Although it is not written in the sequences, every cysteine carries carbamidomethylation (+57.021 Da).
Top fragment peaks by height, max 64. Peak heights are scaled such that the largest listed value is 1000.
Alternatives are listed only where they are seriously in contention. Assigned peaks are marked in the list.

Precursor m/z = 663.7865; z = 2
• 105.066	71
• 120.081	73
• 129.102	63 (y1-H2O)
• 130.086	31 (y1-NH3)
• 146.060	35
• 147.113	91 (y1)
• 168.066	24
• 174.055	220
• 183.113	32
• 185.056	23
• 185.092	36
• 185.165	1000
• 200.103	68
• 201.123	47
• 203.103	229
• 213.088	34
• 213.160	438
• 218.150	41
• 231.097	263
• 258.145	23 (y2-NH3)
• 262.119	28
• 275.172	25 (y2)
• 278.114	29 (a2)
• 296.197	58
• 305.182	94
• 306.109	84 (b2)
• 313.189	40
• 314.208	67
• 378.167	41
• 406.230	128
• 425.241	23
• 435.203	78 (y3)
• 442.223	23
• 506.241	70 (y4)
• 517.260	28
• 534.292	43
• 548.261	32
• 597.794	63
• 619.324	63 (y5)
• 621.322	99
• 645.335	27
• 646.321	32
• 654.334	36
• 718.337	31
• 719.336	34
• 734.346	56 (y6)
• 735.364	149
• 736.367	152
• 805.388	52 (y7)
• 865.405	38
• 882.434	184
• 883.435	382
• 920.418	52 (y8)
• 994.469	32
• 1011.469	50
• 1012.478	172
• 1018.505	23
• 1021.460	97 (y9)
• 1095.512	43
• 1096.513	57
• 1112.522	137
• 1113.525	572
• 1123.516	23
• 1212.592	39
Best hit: SW(diox)TDADLACQK
Confidence in the match: 40%
Other possibilities: other (prob. 60%)
Precursor neutral mass: 1325.558 Da

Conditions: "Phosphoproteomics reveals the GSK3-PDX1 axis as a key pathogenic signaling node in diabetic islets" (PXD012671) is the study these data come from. Species in the dataset: Homo sapiens and Mus musculus. The study maps proteome and phosphoproteome remodeling in pancreatic islets of obese diabetic mice versus controls and in human islets chronically exposed to high glucose, to identify signaling nodes such as GSK3-PDX1 that control insulin secretion. Only one human islet run is present here. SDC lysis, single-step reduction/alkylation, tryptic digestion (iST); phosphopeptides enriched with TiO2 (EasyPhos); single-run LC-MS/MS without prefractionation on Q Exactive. Sample details: material: pancreatic islets. The protease used was trypsin. These are HCD spectra acquired on Q Exactive.